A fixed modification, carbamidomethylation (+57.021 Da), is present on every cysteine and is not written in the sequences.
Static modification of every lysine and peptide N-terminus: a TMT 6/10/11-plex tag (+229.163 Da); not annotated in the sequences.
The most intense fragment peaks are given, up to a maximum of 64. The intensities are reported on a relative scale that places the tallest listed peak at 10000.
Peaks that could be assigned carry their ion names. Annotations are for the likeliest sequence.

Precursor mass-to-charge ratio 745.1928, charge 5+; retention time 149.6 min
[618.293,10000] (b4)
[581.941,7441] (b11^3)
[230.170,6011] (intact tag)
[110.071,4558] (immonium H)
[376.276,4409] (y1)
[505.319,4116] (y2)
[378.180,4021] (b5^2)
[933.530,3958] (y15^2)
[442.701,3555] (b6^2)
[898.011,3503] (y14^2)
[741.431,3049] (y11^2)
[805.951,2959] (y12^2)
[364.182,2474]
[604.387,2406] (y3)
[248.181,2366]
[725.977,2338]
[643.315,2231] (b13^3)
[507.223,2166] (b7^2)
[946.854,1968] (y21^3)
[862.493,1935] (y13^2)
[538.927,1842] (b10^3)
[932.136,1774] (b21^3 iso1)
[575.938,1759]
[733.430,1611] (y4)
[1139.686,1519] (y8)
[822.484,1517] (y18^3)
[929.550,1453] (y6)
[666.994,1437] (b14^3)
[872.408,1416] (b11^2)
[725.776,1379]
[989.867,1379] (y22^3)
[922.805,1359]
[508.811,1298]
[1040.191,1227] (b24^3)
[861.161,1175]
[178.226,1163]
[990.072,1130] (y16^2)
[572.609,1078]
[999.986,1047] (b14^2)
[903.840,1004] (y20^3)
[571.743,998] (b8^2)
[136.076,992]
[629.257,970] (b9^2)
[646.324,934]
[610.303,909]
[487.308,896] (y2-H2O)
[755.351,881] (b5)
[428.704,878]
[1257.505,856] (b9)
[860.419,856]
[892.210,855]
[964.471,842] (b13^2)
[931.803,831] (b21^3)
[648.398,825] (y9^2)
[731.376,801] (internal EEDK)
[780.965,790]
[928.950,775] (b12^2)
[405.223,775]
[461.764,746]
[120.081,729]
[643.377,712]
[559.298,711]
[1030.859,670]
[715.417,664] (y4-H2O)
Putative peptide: ESGDHEEEDKEIAALEGERPLPVEVEK
Certainty: very strong
Modified residues: only the fixed ones | Calculated monoisotopic mass: 3720.9303 Da | Precursor error: -0.7 ppm | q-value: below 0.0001 | Protein's organism: Mus musculus | Observed mass: 3720.928 Da

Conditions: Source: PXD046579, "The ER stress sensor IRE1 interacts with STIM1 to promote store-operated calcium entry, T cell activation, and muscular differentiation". Sampled organism(s): Mus musculus. Phosphoproteomic comparison of IRE1 knockout mouse embryonic fibroblasts with knockout cells re-expressing HA-tagged IRE1, grown in 25 mM glucose medium. Biological replicates of both genotypes were TMT-labelled, pooled and analysed in a single multiplexed run after phosphopeptide enrichment. Sample details: strain: mouse embryonic fibroblasts; material: cells; medium: 25 mM glucose medium; extract: Fe-NTA phosphopeptide enrichment; mixed genotypes: IRE1 knockout and IRE1 knockout with IRE1-HA re-expression. Digestion protease: trypsin. Setup: Orbitrap Fusion Lumos, HCD.